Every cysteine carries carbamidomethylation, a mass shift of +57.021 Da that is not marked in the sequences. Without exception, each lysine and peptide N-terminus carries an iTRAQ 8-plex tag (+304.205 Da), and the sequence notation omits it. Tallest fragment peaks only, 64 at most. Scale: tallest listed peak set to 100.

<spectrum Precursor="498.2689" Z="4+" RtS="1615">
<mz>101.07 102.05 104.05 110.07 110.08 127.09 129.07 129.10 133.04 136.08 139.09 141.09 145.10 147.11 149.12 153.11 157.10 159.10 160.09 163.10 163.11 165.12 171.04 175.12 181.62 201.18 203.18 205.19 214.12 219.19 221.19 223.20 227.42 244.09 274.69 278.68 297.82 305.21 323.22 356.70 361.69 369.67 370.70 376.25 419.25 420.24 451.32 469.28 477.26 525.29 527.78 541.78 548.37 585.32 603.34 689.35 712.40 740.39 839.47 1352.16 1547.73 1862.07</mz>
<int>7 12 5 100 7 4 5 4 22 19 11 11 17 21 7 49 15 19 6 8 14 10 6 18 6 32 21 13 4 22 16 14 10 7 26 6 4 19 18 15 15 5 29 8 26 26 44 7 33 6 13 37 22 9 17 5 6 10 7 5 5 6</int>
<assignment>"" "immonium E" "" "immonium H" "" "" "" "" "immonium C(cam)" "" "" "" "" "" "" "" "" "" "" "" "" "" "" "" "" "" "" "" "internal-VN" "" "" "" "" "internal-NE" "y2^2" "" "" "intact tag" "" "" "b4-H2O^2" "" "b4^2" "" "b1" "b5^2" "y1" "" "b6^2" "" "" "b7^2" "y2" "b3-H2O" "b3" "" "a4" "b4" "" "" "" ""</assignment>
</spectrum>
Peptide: NPSHVNELCSPK (0.99)
Modifications: only the fixed ones; Formula: C71[13C]14H140N24[15N]2O26S; Calculated monoisotopic mass: 1989.0563 Da; Intensity explained: 48%; Cleavages seen: 8 of 11; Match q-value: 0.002; From protein: Uncharacterized protein (LOC102189753, A0A452FKE5); Residues: 60-71; Observed mass: 1989.046 Da

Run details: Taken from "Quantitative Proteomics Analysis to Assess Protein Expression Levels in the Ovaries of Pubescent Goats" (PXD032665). The sample was sourced from Capra hircus. Proteolytic enzyme: trypsin. Instrument = Q Exactive HF.